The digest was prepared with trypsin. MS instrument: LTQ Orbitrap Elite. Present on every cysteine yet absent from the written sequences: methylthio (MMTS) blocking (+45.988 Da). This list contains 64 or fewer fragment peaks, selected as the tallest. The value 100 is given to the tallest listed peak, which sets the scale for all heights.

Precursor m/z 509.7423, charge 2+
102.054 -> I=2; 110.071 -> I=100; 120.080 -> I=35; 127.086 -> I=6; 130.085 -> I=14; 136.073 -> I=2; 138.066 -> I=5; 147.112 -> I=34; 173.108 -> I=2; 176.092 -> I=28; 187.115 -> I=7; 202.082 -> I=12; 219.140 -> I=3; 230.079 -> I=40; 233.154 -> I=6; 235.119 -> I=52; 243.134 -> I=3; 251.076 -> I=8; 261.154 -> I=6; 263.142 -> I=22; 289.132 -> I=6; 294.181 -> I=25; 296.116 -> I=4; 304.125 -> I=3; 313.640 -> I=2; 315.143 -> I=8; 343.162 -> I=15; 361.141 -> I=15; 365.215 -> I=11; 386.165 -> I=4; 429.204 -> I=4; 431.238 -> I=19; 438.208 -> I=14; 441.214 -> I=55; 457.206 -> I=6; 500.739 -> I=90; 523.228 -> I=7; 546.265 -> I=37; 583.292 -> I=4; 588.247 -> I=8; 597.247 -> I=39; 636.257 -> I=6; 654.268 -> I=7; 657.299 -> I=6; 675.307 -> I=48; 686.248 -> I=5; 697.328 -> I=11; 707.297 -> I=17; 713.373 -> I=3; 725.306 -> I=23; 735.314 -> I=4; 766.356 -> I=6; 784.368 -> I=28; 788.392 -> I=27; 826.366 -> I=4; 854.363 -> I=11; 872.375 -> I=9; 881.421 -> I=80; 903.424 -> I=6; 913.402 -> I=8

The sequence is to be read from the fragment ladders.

The precursor at m/z 509.7423, charge 2+, has a neutral mass of 1017.470 Da.

Reading from the C-terminal end, the y series starts at water plus a proton (19.018):
y1 147.112: +128.094 = K
y2 294.181: +147.069 = F
y3 365.215: +71.034 = A
y5 583.292: +218.077 = a mass that would fit A + M(+15.99), or M + S
y7 784.368: +201.076 = a mass that would fit N + S
y8 881.421: +97.053 = P
Last y -> MH+ (whole peptide): 137.06 = H

b ions read from the N-terminal end; the starting point is a proton (1.007):
b2 235.119: +234.112 = a mass that would fit A + Y, or F + S, or H + P
b ion 523.228: +288.109 = residues not identified by this step
b ion 654.268: +131.040 = M
b ion 725.306: +71.038 = A
b ion 872.375: +147.069 = F
Difference between MH+ less water and the last b ion: 128.09 = K

Given the precursor mass, the b ion at 523.228 and the y ion at 583.292 break bonds that are 87.04 apart: S

These steps get as far as HP(201.076 Da)SMAFK, leaving the gaps open.

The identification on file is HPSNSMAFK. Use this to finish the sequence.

The gap of 201.076 is SN, calculated 201.075.
The peptide's calculated mass is 1017.470 Da.

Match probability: 99%
Annotated peaks: imm. H (110.071), imm. F (120.080), y1-NH3 (130.085), y1 (147.112), int SN (202.082), b2 (235.119), y2 (294.181), y3 (365.215), int PSNS (386.165), y8^2 (441.214), p-H2O^2 (500.739), b5 (523.228), y5 (583.292), int PSNSMA (588.247), b6-H2O (636.257), b6 (654.268), b7-H2O (707.297), b7 (725.306), y7-H2O (766.356), y7 (784.368), b8-H2O (854.363), b8 (872.375), y8 (881.421)